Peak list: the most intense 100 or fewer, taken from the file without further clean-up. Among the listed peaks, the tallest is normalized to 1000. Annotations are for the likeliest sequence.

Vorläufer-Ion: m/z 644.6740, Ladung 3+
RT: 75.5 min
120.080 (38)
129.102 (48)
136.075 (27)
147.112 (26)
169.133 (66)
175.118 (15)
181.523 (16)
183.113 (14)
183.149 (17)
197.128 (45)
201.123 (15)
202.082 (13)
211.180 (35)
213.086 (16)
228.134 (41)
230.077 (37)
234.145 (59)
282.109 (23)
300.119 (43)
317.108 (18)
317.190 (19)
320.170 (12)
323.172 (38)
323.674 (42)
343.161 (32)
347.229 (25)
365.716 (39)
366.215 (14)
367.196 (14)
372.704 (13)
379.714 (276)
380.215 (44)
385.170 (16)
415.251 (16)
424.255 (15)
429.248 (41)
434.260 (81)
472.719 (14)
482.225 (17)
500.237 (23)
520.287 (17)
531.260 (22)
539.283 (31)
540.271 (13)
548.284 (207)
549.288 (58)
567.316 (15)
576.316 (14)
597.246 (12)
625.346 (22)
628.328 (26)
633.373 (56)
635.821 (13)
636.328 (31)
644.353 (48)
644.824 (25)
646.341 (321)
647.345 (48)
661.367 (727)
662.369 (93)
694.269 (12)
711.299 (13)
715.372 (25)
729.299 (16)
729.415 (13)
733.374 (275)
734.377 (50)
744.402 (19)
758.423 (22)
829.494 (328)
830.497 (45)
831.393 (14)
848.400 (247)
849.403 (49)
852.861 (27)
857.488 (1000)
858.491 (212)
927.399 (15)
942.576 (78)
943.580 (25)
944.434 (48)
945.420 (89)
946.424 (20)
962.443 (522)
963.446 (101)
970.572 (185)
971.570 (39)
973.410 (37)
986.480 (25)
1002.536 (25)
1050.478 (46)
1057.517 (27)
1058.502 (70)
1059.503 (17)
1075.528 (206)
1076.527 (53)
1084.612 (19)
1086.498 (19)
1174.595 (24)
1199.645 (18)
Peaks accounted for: y1-H2O (129.102), immonium Y (136.075), y1 (147.112), internal PV-CO (169.133), internal SL-H2O (183.113), internal PV (197.128), internal SL (201.123), internal ND-CO (202.082), internal PD (213.086), internal IN (228.134), internal ND (230.077), y2 (234.145), internal DSP-H2O (282.109), internal DSP (300.119), internal NDS (317.108), b2 (320.170), y6++ (323.674), internal IND (343.161), y3 (347.229), b6++ (379.714), b6++ 13C (380.215), internal PVIN (424.255), b7++ (429.248), y4 (434.260), y9-H2O++ (472.719), internal PDSLS (500.237), a4 (520.287), b4-NH3 (531.260), internal PVIND (539.283), b4 (548.284), b4 13C (549.288), y6-H2O (628.328), a5 (633.373), y12++ (636.328), y6 (646.341), y6 13C (647.345), b5 (661.367), b5 13C (662.369), y7 (733.374), y7 13C (734.377), b6 (758.423), a7 (829.494), a7 13C (830.497), y8 (848.400), y8 13C (849.403), b7 (857.488), b7 13C (858.491), a8 (942.576), a8 13C (943.580), y9-H2O (944.434), y9-NH3 (945.420), y9-NH3 13C (946.424), y9 (962.443), y9 13C (963.446), b8 (970.572), b8 13C (971.570), y10-H2O (1057.517), y10-NH3 (1058.502), y10-NH3 13C (1059.503), y10 (1075.528), y10 13C (1076.527), b9 (1084.612), y11 (1174.595), b10 (1199.645)
Suggested sequence: YRVEIPVINDSPDSLSK
Reliability: 0.99
Alternatives: nothing close
Chemical formula: C85H138N22O29
Precursor error: +0.1 ppm
Bond coverage: 13 of 16
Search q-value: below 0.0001
Neutral mass: 1931.000 Da

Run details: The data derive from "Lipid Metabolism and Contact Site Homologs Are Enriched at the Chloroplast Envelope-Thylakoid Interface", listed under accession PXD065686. Taxon: Lathyrus oleraceus. The study asks how lipids move from the chloroplast envelope to the thylakoid membrane, testing for direct membrane contacts. Pea chloroplast membranes were split into inner envelope and thylakoid fractions and then separated on continuous sucrose gradients. Serial gradient fractions were profiled by proteomics to find proteins enriched in an intermediate-density membrane population. Sample details: material: chloroplast membrane fraction; extract: sucrose gradient membrane fraction, in-gel tryptic digest. Digestion: trypsin. Analysis was carried out on Orbitrap Eclipse.